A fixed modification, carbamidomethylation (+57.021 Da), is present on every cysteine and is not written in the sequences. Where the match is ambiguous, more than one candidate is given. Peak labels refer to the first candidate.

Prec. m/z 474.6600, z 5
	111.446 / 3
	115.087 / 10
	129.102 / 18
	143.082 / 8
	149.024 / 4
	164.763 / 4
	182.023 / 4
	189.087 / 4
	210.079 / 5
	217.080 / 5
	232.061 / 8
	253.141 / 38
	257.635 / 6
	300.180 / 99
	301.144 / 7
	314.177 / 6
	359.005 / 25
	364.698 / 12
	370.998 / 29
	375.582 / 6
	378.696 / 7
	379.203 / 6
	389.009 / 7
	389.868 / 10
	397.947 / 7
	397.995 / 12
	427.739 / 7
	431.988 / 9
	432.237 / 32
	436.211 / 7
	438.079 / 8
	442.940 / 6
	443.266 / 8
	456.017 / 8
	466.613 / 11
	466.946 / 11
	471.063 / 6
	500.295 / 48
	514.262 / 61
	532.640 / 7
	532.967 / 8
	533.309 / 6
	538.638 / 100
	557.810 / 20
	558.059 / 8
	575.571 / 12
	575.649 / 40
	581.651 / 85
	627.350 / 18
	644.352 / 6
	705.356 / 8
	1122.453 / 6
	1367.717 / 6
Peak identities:
| m/z | ion |
|---|---|
| 375.582 | y9+++ |
| 442.940 | y11+++ +SD |
| 466.613 | y12+++ +A |
| 500.295 | y13+++ +T |
| 538.638 | y14+++ +D |
| 581.651 | y15+++ +E |
| 143.082 | b2 +AA |
| 514.262 | b5 +KQD |
| 257.635 | b5++ |
| 627.350 | b6 +I |
| 314.177 | b6++ |
| 378.696 | b7++ +E |
| 436.211 | b8++ +D |
| 115.087 | a2 |
| 471.063 | prec-H2O^5 |
| 466.946 | y12+++ isotope |
Top candidate: AAKQDIEDTASDAKRKRGRPR [90%]
Modified residues: none | Chemical formula: C96H169N37O33 | Matched intensity: 44% | Taxon: Homo sapiens

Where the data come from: Species sampled: Homo sapiens. The protease here was trypsin. Ions fragmented via HCD.